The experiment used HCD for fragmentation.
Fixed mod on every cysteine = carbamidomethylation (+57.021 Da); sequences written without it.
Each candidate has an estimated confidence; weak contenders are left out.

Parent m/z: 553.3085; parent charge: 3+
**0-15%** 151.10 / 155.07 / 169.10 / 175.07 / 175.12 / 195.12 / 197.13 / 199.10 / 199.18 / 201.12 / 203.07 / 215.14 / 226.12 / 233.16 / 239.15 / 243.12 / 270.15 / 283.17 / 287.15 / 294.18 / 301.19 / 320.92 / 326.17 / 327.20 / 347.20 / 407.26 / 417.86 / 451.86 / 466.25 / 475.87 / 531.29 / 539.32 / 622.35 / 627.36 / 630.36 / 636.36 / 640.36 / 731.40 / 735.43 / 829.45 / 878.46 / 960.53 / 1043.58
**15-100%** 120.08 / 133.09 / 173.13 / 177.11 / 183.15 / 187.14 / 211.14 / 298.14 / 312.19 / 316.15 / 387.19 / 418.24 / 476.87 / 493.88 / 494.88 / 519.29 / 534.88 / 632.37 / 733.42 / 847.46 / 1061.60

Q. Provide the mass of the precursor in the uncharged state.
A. 1656.904 Da, found by subtracting 1.00728 from the m/z and multiplying the difference by 3.

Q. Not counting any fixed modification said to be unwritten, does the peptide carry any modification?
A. Nope.

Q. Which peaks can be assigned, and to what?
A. {"175.12": "y1", "347.20": "y3", "418.24": "y4", "519.29": "y5", "632.37": "y6", "733.42": "y7", "847.46": "y8", "1061.60": "y10", "636.36": "y12(2+)", "203.07": "b2", "316.15": "b3", "387.19": "b4", "829.45": "y8-H2O", "1043.58": "y10-H2O", "627.36": "y12-H2O(2+)", "298.14": "b3-H2O", "175.07": "a2", "169.10": "int. AP", "173.13": "int. SL-CO", "183.15": "int. PI-CO", "187.14": "int. IT-CO", "197.13": "int. IT-H2O", "201.12": "int. SL", "211.14": "int. PI", "215.14": "int. IT", "294.18": "int. PIT-H2O", "312.19": "int. PIT", "539.32": "int. PITLN", "640.36": "int. PITLNT"}

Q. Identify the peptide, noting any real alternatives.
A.
#1 DSLAPITLNTITAATR - 99%

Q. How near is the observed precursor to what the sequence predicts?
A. The calculated m/z comes out at 553.3088, for an error of -0.6 ppm.